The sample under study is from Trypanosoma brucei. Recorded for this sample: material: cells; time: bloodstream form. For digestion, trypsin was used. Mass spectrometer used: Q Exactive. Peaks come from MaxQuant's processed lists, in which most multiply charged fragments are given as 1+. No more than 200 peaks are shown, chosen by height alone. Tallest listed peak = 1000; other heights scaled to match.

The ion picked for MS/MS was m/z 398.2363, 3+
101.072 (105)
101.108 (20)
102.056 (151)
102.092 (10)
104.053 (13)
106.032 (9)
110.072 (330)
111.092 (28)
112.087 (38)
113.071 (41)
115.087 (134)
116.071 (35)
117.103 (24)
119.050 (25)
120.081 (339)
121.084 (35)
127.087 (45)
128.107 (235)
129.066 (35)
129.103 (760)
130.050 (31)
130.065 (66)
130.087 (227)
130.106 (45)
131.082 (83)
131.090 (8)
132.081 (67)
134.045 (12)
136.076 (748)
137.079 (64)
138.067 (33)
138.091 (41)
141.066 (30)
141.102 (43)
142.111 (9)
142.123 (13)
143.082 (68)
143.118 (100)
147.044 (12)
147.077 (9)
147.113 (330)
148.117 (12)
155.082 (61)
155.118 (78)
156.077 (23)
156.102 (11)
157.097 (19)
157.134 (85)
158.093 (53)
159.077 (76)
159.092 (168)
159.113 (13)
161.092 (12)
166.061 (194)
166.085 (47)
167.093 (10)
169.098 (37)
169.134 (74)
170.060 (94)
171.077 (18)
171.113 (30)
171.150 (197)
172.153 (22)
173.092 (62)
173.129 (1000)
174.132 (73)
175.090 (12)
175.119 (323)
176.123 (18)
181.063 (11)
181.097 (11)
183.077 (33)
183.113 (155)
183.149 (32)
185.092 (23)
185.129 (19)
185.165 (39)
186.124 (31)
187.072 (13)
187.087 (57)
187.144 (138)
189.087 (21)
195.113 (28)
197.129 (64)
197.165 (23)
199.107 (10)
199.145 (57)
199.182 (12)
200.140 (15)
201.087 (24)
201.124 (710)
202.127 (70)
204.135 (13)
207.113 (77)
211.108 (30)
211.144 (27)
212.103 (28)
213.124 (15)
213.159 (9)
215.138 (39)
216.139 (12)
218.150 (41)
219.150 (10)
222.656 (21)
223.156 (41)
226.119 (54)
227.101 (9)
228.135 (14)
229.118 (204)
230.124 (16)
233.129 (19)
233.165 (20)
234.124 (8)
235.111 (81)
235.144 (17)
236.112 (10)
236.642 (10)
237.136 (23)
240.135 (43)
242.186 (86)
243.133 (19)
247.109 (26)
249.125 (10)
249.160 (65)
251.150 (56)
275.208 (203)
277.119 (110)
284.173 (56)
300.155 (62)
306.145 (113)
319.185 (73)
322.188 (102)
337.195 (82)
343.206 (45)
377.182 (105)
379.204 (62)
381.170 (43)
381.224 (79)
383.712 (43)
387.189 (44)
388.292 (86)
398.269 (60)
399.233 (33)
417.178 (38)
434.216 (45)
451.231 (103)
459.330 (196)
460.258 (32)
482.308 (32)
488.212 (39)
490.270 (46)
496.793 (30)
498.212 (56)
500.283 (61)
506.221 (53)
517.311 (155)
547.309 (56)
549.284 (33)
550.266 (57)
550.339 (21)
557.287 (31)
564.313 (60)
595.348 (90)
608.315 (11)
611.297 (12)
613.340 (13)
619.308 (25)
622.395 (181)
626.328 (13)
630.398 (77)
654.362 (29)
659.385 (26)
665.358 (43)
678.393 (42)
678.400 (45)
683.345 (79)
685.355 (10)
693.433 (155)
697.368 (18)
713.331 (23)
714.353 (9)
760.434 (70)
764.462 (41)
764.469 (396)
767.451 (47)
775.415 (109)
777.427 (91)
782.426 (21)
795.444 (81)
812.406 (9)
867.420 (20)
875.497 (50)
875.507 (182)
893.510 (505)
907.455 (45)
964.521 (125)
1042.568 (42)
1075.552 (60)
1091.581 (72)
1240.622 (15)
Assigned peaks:
| m/z | ion |
|---|---|
| 147.11 | y_1 +K |
| 275.21 | y_2 +K |
| 388.29 | y_3 +I |
| 459.33 | y_4 +A |
| 622.40 | y_5 +Y |
| 693.43 | y_6 +A |
| 764.47 | y_7 +A |
| 893.51 | y_8 +E |
| 496.79 | y_9²⁺ +V |
| 201.12 | b_2 +VT |
| 129.10 | y_1-H2O |
| 130.09 | y_1-NH3 |
| 875.50 | y_8-H2O |
| 183.11 | b_2-H2O |
| 173.13 | a_2 |
| 300.16 | int(VEA) |
| 306.15 | int(AAY) |
| 377.18 | int(AAYA) |
| 101.11 | K immonium |
| 102.06 | E immonium |
| 136.08 | Y immonium |
| 131.09 | y_1-NH3+i |
| 137.08 | Y immonium+i |
| 148.12 | y_1+i |
| 174.13 | a_2+i |
| 202.13 | b_2+i |
What it could be:
  VTVEAAYAIKK (99%)
Modified residues: none
Theoretical neutral mass: 1191.6863 Da
Precursor error: +0.6 ppm
Matched intensity: 42%
Source protein: Isocitrate dehydrogenase [NADP] (Tb11.03.0230, Q387G0)
Species: Trypanosoma brucei
Precursor neutral mass: 1191.687 Da
Order not shown by the fragments: V1-T2